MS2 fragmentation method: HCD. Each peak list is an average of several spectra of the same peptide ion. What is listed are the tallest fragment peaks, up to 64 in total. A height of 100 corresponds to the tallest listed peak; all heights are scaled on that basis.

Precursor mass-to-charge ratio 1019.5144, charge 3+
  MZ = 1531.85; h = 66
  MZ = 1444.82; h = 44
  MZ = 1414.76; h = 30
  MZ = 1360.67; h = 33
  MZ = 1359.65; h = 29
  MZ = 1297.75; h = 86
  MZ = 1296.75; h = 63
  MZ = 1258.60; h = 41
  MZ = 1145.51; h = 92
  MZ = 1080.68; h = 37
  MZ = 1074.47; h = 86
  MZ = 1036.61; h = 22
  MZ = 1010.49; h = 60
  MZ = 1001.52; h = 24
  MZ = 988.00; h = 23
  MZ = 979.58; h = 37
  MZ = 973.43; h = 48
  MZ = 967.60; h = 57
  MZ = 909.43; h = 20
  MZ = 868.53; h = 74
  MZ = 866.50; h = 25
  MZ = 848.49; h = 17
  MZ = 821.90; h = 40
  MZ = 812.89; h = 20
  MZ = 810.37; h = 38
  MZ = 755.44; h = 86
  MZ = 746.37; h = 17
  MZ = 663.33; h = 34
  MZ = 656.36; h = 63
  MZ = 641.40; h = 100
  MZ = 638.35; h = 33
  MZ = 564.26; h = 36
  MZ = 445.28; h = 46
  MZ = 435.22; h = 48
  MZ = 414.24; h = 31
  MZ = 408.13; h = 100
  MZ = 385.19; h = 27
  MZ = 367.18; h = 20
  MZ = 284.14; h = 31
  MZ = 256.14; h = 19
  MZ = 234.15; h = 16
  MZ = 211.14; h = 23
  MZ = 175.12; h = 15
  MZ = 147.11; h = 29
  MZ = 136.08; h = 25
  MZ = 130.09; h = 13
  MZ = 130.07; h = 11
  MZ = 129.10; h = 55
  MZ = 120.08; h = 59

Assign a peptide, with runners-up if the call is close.
1. ELKGEVPLIGFSGSPWTLATYM(ox)VEGGSSK (almost certain, 99%)

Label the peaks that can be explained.
ion	m/z
Imm-F	120.08
y1-H2O	129.10
y1-NH3	130.09
Imm-Y	136.08
y1	147.11
PL internal	211.14
y2	234.15
PW-CO internal	256.14
PW internal	284.14
PWT-H2O internal	367.18
PWT internal	385.19
KGEV internal	414.24
y5	435.22
y6	564.26
b6-H2O	638.35
b6	656.36
y7	663.33
y8-CH4SO	746.37
y8	810.37
y15-H2O^2+	812.89
y15^2+	821.90
b8-H2O	848.49
b8	866.50
y9-CH4SO	909.43
y9	973.43
b9	979.58
y10-CH4SO	1010.49
b10	1036.61
y10	1074.47
y11	1145.51
y12	1258.60
y13	1359.65
y13 isotope	1360.67
b14	1414.76

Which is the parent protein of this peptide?
Uroporphyrinogen decarboxylase (hemE, P29680), residues 134 to 162.

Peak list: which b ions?
b6, b8, b9, b10 and b14.

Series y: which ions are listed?
y1, y2, y5, y6, y7, y8, y9, y10, y11, y12, y13 and y15.

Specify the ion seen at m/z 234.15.
The peak at m/z 234.15 belongs to y2, i.e. the last 2 residues (SK), charge 1+.